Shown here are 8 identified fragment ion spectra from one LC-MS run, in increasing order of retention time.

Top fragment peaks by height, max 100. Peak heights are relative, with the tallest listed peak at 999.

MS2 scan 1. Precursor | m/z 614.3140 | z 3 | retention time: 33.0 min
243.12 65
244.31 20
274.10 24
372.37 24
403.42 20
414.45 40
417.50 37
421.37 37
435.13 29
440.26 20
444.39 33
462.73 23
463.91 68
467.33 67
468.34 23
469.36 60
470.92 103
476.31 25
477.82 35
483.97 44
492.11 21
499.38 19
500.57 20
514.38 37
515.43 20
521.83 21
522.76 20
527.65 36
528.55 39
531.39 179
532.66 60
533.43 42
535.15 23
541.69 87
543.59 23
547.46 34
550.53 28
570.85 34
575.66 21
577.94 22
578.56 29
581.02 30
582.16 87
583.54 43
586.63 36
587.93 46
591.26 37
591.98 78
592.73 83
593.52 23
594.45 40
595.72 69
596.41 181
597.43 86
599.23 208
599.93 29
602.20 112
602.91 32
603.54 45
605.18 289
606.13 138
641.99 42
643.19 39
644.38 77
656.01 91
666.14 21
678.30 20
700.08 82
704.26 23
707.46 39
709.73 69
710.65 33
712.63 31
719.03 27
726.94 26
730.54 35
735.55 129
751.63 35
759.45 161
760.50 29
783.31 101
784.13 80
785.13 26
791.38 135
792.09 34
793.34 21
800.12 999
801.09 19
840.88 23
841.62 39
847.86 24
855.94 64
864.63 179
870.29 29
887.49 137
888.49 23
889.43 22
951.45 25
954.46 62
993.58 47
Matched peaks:
mz,ion
531.39,y4
644.38,y5 +L
759.45,y6 +D
887.49,y7 +Q
700.08,y11++
735.55,y12++ +A
800.12,y13++ +E
864.63,y14++ +E
243.12,b2 +IE
372.37,b3 +E
841.62,b7
954.46,b8 +I
541.69,b9++ +Q
599.23,b10++ +D
656.01,b11++ +L
760.50,y6 13C
888.49,y7 13C
Best hit: IEEANRQIQDLNNQR
Assignment confidence: 0.99
Intensity explained: 40%
Bond coverage: 9 of 14
Protein match: Paramyosin (CGI_10025110, K1R1B3)
Species: Magallana gigas

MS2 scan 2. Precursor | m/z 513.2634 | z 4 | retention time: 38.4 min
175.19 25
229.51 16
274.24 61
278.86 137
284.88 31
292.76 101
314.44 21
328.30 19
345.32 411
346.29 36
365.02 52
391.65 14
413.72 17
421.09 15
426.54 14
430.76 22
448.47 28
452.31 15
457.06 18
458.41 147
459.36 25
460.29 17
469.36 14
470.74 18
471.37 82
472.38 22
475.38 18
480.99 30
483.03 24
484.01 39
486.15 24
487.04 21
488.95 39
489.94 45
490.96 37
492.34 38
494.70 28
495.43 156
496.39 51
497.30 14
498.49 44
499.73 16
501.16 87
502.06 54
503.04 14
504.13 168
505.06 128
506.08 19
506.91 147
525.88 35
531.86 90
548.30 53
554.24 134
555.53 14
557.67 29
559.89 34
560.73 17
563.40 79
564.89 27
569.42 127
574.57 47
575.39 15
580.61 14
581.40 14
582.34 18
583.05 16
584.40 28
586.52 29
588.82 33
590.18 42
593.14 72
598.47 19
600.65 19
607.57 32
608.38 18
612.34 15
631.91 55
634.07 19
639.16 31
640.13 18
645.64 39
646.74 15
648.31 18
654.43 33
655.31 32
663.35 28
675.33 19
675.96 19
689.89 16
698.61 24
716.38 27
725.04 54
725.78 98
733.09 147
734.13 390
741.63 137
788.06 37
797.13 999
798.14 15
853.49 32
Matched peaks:
mz,ion
175.19,y1 +R
274.24,y2 +V
345.32,y3 +A
458.41,y4 +I
586.52,y5 +Q
734.13,y13++
471.37,b4
584.40,b5 +I
292.76,b5++
733.09,b13++
797.13,b14++ +Q
531.86,b14+++
569.42,y5-NH3 or b15+++
472.38,b4 13C
Best hit: SRNLIADEHPESDQIAVR
Assignment confidence: 0.99
Intensity explained: 44%
Bond coverage: 7 of 17
Protein match: Spectrin beta chain (CGI_10013845, K1QFR9)
Species: Magallana gigas

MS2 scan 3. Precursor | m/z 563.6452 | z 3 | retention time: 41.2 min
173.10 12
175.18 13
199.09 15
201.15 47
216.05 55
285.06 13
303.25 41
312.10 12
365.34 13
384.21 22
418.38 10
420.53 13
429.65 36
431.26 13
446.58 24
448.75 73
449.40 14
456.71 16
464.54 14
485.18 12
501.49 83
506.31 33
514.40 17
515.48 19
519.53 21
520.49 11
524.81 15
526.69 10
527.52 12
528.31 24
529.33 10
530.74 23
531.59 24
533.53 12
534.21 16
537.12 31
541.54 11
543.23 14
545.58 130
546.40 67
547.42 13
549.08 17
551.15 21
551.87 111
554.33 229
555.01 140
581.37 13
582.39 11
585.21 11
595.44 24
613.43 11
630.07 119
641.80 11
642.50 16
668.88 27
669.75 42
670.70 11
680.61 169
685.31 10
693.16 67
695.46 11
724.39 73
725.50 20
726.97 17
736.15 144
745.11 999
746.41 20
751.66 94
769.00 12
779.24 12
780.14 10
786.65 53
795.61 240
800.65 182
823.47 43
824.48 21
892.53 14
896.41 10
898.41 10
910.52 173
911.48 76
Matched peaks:
mz,ion
630.07,y13++
680.61,y14++ +T
745.11,y15++ +E
795.61,y16++ +T
201.15,b2 +VT
736.15,y15-H2O++
Best hit: VTETPVTATFGGVPGKK
Assignment confidence: 0.99
Intensity explained: 39%
Bond coverage: 4 of 16
Protein match: SCO-spondin (CGI_10022621, K1RAN3)
Species: Magallana gigas

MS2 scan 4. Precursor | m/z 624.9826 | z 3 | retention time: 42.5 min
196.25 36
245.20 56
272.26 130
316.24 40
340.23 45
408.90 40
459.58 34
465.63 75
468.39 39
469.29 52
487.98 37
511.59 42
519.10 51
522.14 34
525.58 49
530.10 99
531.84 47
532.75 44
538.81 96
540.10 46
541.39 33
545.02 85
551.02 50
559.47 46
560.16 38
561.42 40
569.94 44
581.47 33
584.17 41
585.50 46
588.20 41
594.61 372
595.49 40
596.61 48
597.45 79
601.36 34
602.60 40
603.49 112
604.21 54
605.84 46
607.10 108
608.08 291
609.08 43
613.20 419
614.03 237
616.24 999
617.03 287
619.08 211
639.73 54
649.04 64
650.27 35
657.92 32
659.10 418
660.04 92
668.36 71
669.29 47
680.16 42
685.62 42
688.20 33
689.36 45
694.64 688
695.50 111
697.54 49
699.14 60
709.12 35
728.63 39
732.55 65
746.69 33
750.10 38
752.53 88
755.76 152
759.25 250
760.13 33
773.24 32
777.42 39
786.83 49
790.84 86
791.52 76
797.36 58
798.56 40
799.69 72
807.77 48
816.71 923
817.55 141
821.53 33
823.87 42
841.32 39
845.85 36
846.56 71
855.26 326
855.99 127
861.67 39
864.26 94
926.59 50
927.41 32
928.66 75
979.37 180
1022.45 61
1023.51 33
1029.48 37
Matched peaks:
mz,ion
559.47,y5
530.10,y9++
594.61,y10++ +E
659.10,y11++ +E
694.64,y12++ +A
759.25,y13++ +E
545.02,y14+++ +D
790.84,b14-H2O++
755.76,b13-H2O++ or b13-NH3++
816.71,y14++ or y7
855.26,b15-H2O++ or b15-NH3++
864.26,b15++ or y15-H2O++
619.08,precursor-H2O+++
Best hit: QIDEAEEEITRVNAQK
Assignment confidence: 0.99
Intensity explained: 36%
Bond coverage: 7 of 15

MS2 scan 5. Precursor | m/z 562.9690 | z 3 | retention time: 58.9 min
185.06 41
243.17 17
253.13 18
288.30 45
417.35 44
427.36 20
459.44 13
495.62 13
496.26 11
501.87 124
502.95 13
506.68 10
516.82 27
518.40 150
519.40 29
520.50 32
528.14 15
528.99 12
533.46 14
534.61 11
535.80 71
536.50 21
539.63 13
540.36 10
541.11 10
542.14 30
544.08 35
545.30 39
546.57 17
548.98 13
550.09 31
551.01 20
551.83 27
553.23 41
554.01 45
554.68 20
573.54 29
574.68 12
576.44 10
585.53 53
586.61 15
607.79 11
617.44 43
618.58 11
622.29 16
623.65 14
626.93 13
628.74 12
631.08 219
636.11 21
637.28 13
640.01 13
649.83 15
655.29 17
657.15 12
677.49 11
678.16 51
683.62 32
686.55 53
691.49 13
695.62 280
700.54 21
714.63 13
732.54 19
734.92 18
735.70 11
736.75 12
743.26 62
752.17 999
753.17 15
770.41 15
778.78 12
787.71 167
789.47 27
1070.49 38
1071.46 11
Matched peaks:
mz,ion
288.30,y2 +IR
417.35,y3 +E
518.40,y4 +T
617.44,y5 +V
789.47,y7 +GD
516.82,y9++ +DK
573.54,y10++ +L
631.08,y11++ +D
695.62,y12++ +E
752.17,y13++ +L
501.87,y13+++
787.71,y14++ +A
185.06,b2 +LA
427.36,b4 +LE
1070.49,b10
535.80,b10++
585.53,b11++ +V
636.11,b12++ +T
700.54,b13++ +E
686.55,y12-H2O++
519.40,y4 13C
618.58,y5 13C
1071.46,b10 13C
Best hit: LALEDLDKGDVTEIR
Assignment confidence: 0.99
Intensity explained: 71%
Bond coverage: 11 of 14

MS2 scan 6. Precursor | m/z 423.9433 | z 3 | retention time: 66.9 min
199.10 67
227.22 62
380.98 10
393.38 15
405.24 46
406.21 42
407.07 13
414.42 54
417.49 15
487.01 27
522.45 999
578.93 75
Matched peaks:
mz,ion
487.01,y9++
522.45,y10++ +A
578.93,y11++ +I
227.22,b2 +LI
199.10,a2
Best hit: LIALVEVLSGKK
Assignment confidence: 0.90
Intensity explained: 86%
Bond coverage: 3 of 11

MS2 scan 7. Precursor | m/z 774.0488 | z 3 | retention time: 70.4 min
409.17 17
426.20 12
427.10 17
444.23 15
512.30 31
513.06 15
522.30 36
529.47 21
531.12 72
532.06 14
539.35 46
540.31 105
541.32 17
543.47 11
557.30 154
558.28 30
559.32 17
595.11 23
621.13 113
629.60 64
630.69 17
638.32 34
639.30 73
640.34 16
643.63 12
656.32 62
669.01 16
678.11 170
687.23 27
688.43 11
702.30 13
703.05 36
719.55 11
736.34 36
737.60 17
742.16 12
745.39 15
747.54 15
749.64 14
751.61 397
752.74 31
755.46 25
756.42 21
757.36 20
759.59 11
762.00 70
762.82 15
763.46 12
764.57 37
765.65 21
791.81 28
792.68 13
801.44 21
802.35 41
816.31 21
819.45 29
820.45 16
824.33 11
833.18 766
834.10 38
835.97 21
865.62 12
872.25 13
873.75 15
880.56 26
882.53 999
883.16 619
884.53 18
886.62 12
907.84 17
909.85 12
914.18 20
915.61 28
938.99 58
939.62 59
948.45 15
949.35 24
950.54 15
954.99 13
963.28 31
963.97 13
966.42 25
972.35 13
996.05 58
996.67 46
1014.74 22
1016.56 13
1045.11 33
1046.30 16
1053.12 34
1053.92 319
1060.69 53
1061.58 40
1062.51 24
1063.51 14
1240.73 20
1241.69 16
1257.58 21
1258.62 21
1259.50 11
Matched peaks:
mz,ion
1240.73,y11
621.13,y11++
678.11,y12++ +N
751.61,y13++ +F
833.18,y14++ +Y
882.53,y15++ +V
938.99,y16++ +I
996.05,y17++ +N
1053.92,y18++ +D
557.30,b5
656.32,b6 +V
819.45,b7 +Y
966.42,b8 +F
880.56,b16++
539.35,b5-H2O
540.31,b5-NH3
638.32,b6-H2O
639.30,b6-NH3
801.44,b7-H2O
802.35,b7-NH3
541.32,b5-NH3 13C
558.28,b5 13C
640.34,b6-NH3 13C
820.45,b7 13C
1241.69,y11 13C
Best hit: TLDNIVYFNPEGAHSTSWLR
Assignment confidence: 0.99
Intensity explained: 61%
Bond coverage: 9 of 19

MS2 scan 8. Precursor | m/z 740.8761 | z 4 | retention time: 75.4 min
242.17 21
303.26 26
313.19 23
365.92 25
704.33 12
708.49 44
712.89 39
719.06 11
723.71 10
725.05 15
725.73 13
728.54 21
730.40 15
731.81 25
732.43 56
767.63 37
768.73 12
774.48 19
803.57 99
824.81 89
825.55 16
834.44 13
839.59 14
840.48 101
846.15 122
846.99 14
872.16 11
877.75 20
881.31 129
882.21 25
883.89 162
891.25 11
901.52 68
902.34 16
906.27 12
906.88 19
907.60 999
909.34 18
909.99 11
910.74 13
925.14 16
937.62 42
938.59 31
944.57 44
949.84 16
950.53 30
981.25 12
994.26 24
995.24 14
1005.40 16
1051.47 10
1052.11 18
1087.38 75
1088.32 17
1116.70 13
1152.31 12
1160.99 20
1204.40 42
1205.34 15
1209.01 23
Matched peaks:
mz,ion
303.26,y2 +KR
365.92,y6++
767.63,y13++
824.81,y14++ +N
881.31,y15++ +I
937.62,y16++ +L
994.26,y17++ +L
1204.40,y21++
846.15,y22+++ +Q
883.89,y23+++ +L
907.60,y24+++ +A
242.17,b2 +IQ
313.19,b3 +A
Best hit: IQALQSFADLLINGEHYDSDAIQDKR
Assignment confidence: 0.99
Intensity explained: 60%
Bond coverage: 11 of 25

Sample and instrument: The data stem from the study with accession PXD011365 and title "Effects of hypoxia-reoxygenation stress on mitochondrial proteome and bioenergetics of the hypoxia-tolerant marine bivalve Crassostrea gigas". Sample from Magallana gigas. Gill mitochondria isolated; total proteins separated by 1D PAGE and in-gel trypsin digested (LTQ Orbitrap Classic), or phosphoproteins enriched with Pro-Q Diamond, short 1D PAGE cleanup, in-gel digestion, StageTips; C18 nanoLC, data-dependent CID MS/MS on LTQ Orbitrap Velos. Enzyme used for proteolysis: trypsin. Peptide fragmentation: CID. Fragment m/z values are accurate only to about 0.5.